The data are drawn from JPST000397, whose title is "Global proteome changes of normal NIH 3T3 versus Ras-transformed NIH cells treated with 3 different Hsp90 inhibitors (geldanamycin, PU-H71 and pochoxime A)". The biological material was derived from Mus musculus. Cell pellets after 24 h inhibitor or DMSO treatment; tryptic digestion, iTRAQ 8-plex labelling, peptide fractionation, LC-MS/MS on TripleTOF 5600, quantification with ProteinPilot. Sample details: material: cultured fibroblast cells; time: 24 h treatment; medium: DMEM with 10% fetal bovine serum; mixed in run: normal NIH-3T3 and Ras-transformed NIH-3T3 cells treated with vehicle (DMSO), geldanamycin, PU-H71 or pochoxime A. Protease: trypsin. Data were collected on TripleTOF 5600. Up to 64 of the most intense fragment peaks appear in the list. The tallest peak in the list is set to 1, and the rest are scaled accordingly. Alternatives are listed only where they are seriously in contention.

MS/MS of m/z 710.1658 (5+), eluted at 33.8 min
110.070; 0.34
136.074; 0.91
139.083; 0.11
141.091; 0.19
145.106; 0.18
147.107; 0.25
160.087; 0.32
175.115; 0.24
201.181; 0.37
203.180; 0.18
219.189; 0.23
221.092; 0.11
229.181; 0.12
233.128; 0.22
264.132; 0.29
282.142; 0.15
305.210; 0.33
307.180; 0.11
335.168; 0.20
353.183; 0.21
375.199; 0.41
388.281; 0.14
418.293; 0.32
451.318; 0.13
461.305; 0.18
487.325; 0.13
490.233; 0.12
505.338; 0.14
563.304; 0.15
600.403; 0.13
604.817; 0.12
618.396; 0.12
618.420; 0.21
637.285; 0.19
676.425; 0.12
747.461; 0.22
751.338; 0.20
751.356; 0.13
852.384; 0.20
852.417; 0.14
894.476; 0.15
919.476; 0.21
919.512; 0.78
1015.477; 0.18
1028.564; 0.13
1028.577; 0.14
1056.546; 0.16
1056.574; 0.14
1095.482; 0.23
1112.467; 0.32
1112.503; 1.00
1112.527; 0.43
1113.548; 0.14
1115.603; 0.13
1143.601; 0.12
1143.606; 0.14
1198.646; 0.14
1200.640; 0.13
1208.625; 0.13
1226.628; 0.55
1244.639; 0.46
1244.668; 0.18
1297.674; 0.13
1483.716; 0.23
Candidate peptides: {"(itraq8)-LSLEGDHSTPPSAYGSVK(itraq8)PYTNFDAER": 0.99}
Elemental formula: C143[13C]14H240N40[15N]2O51; Calculated monoisotopic mass: 3545.7888 Da; Precursor error: +1.1 ppm; Share of listed intensity explained: 52%; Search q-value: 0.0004; From protein: Annexin A2 (Anxa2, P07356); Species: Mus musculus; Measured neutral mass: 3545.793 Da; Residues whose order the peaks leave open: G5-D6, P10-Y14, G15-K18, P19-Y20, A25-R27
Fragment matches:
1112.50 y9
136.07 imm(Y)
919.51 b6
1226.63 b9-18
1244.64 b9
375.20 y3
110.07 imm(H)
418.29 b1
1095.48 y9-17
747.46 b4
353.18 int(PPSA)
618.42 b3
852.38 y7
751.34 y6
637.29 y5
563.30 b8-18^2+
894.48 y13^2+
505.34 b2
1056.57 b7
1028.58 a7
1115.60 a8
487.33 b2-18
600.40 b3-18
490.23 y4
1143.60 b8
221.09 int(YG)